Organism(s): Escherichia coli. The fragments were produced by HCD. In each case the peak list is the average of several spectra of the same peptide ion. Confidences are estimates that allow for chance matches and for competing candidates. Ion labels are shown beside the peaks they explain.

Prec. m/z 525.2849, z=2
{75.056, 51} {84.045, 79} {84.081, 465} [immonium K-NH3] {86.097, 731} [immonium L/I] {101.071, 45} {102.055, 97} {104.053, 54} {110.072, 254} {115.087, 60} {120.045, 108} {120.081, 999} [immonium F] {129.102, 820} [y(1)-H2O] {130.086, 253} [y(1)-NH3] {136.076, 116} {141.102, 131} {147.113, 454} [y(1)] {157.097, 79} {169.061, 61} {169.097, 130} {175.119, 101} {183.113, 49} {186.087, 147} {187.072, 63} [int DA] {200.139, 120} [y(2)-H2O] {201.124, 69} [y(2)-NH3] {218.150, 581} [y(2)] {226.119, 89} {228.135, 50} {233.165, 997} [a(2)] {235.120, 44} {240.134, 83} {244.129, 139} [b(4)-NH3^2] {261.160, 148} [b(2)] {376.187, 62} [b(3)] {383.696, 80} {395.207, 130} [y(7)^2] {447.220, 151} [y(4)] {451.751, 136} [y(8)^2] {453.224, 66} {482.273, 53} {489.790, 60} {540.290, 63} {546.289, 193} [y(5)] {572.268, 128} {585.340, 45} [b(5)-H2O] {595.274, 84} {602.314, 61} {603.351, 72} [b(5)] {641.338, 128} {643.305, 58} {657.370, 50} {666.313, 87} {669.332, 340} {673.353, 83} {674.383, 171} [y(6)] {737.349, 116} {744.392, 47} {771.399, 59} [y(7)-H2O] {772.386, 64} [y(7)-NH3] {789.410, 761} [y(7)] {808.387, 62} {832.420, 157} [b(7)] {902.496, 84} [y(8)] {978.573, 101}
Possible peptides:
1. FIDKVNDAK [very strong]
Modifications: none; Formula: C47H76N12O15; Calculated monoisotopic mass: 1048.5553 Da; Share of listed intensity explained: 69%; Cleavages seen: 7 of 8; Source protein: Putative glucose-6-phosphate 1-epimerase (yeaD, P39173); Taxon: Escherichia coli; Residues the ladder does not order: N6-D7